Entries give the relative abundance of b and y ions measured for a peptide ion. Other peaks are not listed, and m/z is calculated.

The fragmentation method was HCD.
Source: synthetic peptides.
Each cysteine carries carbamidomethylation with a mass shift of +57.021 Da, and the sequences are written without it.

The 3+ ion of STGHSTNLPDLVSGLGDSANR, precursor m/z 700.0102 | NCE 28
189.0870 = 2 = b(2)
289.1619 = 4 = y(2)
360.1990 = 10 = y(3)
366.6854 = 2 = y(7)^2
395.1961 = 5 = y(8)^2
438.7121 = 6 = y(9)^2
447.2310 = 15 = y(4)
488.2463 = 2 = y(10)^2
505.7305 = 24 = b(10)^2
562.2579 = 48 = y(5)
562.2725 = 48 = b(11)^2
611.8068 = 12 = b(12)^2
619.2794 = 63 = y(6)
650.8282 = 6 = y(13)^2
655.3228 = 13 = b(13)^2
683.8335 = 4 = b(14)^2
685.2900 = 6 = b(7)
732.3635 = 16 = y(7)
789.3849 = 100 = y(8)
798.3741 = 37 = b(8)
858.4316 = 6 = y(17)^2
876.4170 = 69 = y(9)
975.4854 = 13 = y(10)
1010.4537 = 20 = b(10)
1123.5378 = 15 = b(11)
1222.6062 = 4 = b(12)
1309.6383 = 3 = b(13)
1366.6598 = 2 = b(14)

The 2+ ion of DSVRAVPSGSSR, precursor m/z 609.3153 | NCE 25
175.1190 = 5 = y(1)
458.2358 = 3 = b(4)
458.7516 = 1 = y(9)^2
508.2858 = 2 = y(10)^2
529.2729 = 1 = b(5)
551.8018 = 100 = y(11)^2
590.2892 = 14 = y(6)
628.3413 = 12 = b(6)
689.3577 = 2 = y(7)
760.3948 = 7 = y(8)
812.4261 = 1 = b(8)
956.4796 = 1 = b(10)
1043.5116 = 3 = b(11)

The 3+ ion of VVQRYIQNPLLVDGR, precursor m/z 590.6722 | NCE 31
175.1190 = 4 = y(1)
199.1441 = 12 = b(2)
232.1404 = 52 = y(2)
242.1555 = 1 = b(4)^2
280.1635 = 2 = y(5)^2
327.2027 = 2 = b(3)
347.1674 = 13 = y(3)
380.2292 = 4 = b(6)^2
385.2320 = 25 = y(7)^2
444.2585 = 8 = b(7)^2
446.2358 = 42 = y(4)
483.3038 = 6 = b(4)
501.2800 = 24 = b(8)^2
549.8063 = 9 = b(9)^2
559.3198 = 100 = y(5)
644.3564 = 1 = y(11)^2
646.3671 = 13 = b(5)
672.4039 = 26 = y(6)
722.4070 = 3 = y(12)^2
759.4512 = 25 = b(6)
769.4567 = 65 = y(7)
786.4363 = 35 = y(13)^2
835.9705 = 8 = y(14)^2
883.4996 = 16 = y(8)
887.5098 = 26 = b(7)
1001.5527 = 67 = b(8)
1011.5582 = 4 = y(9)
1211.6896 = 3 = b(10)

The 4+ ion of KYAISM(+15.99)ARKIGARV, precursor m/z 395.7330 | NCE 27
118.0863 = 2 = y(1)
201.6266 = 1 = y(4)^2
258.1686 = 5 = y(5)^2
274.1874 = 1 = y(2)
290.8593 = 1 = y(8)^3
292.1656 = 3 = b(2)
339.8711 = 1 = y(9)^3
345.2245 = 3 = y(3)
363.2027 = 15 = b(3)
368.8817 = 12 = y(10)^3
393.5620 = 1 = b(10)^3
400.2667 = 3 = y(7)^2
402.2459 = 45 = y(4)
406.5764 = 12 = y(11)^3
430.2555 = 28 = y(12)^3
435.7852 = 22 = y(8)^2
469.2498 = 2 = b(8)^2
476.2867 = 10 = b(4)
484.6099 = 36 = y(13)^3
488.2819 = 2 = b(13)^3
509.3029 = 19 = y(9)^2
515.3300 = 5 = y(5)
533.2973 = 7 = b(9)^2
552.8190 = 100 = y(10)^2
609.3610 = 62 = y(11)^2
643.4250 = 1 = y(6)
644.8795 = 40 = y(12)^2
937.4924 = 1 = b(8)

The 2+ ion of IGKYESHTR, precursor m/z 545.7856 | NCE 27
171.1128 = 6 = b(2)
175.1190 = 10 = y(1)
276.1666 = 8 = y(2)
299.2078 = 10 = b(3)
413.2256 = 6 = y(3)
460.7329 = 65 = y(7)^2
462.2711 = 23 = b(4)
489.2436 = 74 = y(8)^2
500.2576 = 28 = y(4)
591.3137 = 7 = b(5)
629.3002 = 44 = y(5)
792.3635 = 100 = y(6)
977.4799 = 6 = y(8)

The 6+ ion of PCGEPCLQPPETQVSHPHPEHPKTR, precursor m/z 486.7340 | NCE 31
175.1190 = 18 = y(1)
251.1608 = 46 = y(4)^2
258.0907 = 26 = b(2)
276.1666 = 9 = y(2)
315.1122 = 14 = b(3)
319.6903 = 18 = y(5)^2
366.8650 = 20 = y(9)^3
404.2616 = 7 = y(3)
412.5513 = 6 = y(10)^3
432.7379 = 51 = y(7)^2
441.5619 = 13 = y(11)^3
444.1548 = 100 = b(4)
474.5847 = 26 = y(12)^3
501.3144 = 43 = y(4)
517.2709 = 10 = y(13)^3
541.2075 = 12 = b(5)
549.7938 = 58 = y(9)^2
550.9535 = 20 = y(14)^3
593.9677 = 7 = y(15)^3
618.3232 = 13 = y(10)^2
626.3186 = 46 = y(16)^3
638.3733 = 22 = y(5)
658.6696 = 28 = y(17)^3
661.8392 = 22 = y(11)^2
701.2382 = 53 = b(6)
711.3735 = 24 = y(12)^2
767.4158 = 7 = y(6)
775.4028 = 10 = y(13)^2
814.3222 = 16 = b(7)
825.9266 = 16 = y(14)^2
864.4686 = 51 = y(7)
890.4479 = 7 = y(15)^2
942.3808 = 7 = b(8)
1098.5803 = 10 = y(9)

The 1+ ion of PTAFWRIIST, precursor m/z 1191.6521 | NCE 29
270.1448 = 10 = b(3)
417.2133 = 36 = b(4)
603.2925 = 24 = b(5)
759.3937 = 100 = b(6)
872.4777 = 31 = b(7)
985.5618 = 33 = b(8)
993.5516 = 13 = y(8)
1072.5939 = 63 = b(9)

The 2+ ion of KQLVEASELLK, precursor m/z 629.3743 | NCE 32
147.1128 = 45 = y(1)
257.1608 = 21 = b(2)
260.1969 = 32 = y(2)
370.2449 = 19 = b(3)
373.2809 = 18 = y(3)
443.2375 = 4 = b(8)^2
469.3133 = 14 = b(4)
499.7795 = 4 = b(9)^2
502.3235 = 8 = y(4)
556.3215 = 21 = b(10)^2
565.3268 = 3 = y(10)^2
589.3555 = 15 = y(5)
598.3559 = 5 = b(5)
660.3926 = 28 = y(6)
669.3930 = 6 = b(6)
756.4250 = 6 = b(7)
789.4352 = 52 = y(7)
885.4677 = 28 = b(8)
888.5037 = 58 = y(8)
998.5517 = 27 = b(9)
1001.5878 = 100 = y(9)
1111.6357 = 14 = b(10)
1129.6464 = 41 = y(10)

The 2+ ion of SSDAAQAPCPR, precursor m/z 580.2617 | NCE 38
175.0713 = 19 = b(2)
175.1190 = 41 = y(1)
272.1717 = 18 = y(2)
290.0983 = 39 = b(3)
361.1354 = 23 = b(4)
432.1725 = 6 = b(5)
529.2551 = 100 = y(4)
600.2922 = 78 = y(5)
728.3508 = 73 = y(6)
799.3879 = 51 = y(7)
870.4250 = 22 = y(8)
985.4520 = 16 = y(9)

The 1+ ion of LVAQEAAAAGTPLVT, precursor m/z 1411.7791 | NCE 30
213.1598 = 16 = b(2)
284.1969 = 13 = b(3)
412.2554 = 20 = b(4)
429.2708 = 58 = y(4)
530.3184 = 12 = y(5)
541.2980 = 24 = b(5)
612.3351 = 41 = b(6)
683.3723 = 72 = b(7)
729.4141 = 6 = y(8)
754.4094 = 100 = b(8)
825.4465 = 55 = b(9)
882.4680 = 22 = b(10)
983.5156 = 21 = b(11)

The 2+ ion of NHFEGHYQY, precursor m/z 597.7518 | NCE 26
182.0812 = 3 = y(1)
252.1091 = 58 = b(2)
310.1397 = 17 = y(2)
361.6539 = 11 = b(6)^2
399.1775 = 10 = b(3)
443.1855 = 22 = b(7)^2
472.2009 = 1 = y(7)^2
473.2031 = 9 = y(3)
507.2148 = 100 = b(8)^2
528.2201 = 5 = b(4)
540.7303 = 20 = y(8)^2
585.2416 = 3 = b(5)
610.2620 = 2 = y(4)
667.2834 = 5 = y(5)
722.3005 = 17 = b(6)
796.3260 = 6 = y(6)
885.3638 = 15 = b(7)
943.3945 = 22 = y(7)
1013.4224 = 1 = b(8)
1080.4534 = 1 = y(8)

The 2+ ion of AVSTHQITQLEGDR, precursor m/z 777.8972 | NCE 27
171.1128 = 15 = b(2)
175.1190 = 29 = y(1)
258.1448 = 11 = b(3)
347.1674 = 41 = y(3)
476.2100 = 25 = y(4)
496.2514 = 27 = b(5)
589.2940 = 21 = y(5)
598.8046 = 78 = y(10)^2
624.3100 = 47 = b(6)
649.3284 = 42 = y(11)^2
692.8444 = 92 = y(12)^2
717.3526 = 18 = y(6)
737.3940 = 54 = b(7)
818.4003 = 88 = y(7)
838.4418 = 13 = b(8)
931.4843 = 76 = y(8)
1059.5430 = 100 = y(9)
1196.6018 = 45 = y(10)
1208.6270 = 17 = b(11)
1384.6815 = 16 = y(12)

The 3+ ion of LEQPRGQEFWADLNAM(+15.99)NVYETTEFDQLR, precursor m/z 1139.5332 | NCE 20
175.1190 = 28 = y(1)
288.2030 = 9 = y(2)
371.1925 = 9 = b(3)
416.2616 = 10 = y(3)
531.2885 = 19 = y(4)
678.3569 = 26 = y(5)
729.3441 = 16 = b(12)^2
807.3995 = 20 = y(6)
878.4261 = 20 = b(15)^2
908.4472 = 29 = y(7)
923.9174 = 9 = y(15)^2
938.4690 = 11 = b(8)
951.9438 = 11 = b(16)^2
1008.9653 = 9 = b(17)^2
1009.4949 = 91 = y(8)
1037.9729 = 10 = y(17)^2
1058.4995 = 56 = b(18)^2
1085.5375 = 21 = b(9)
1138.5375 = 55 = y(9)
1271.6167 = 11 = b(10)
1301.6008 = 100 = y(10)
1342.6538 = 13 = b(11)
1400.6692 = 11 = y(11)
1457.6808 = 16 = b(12)
1514.7122 = 11 = y(12)
1570.7649 = 13 = b(13)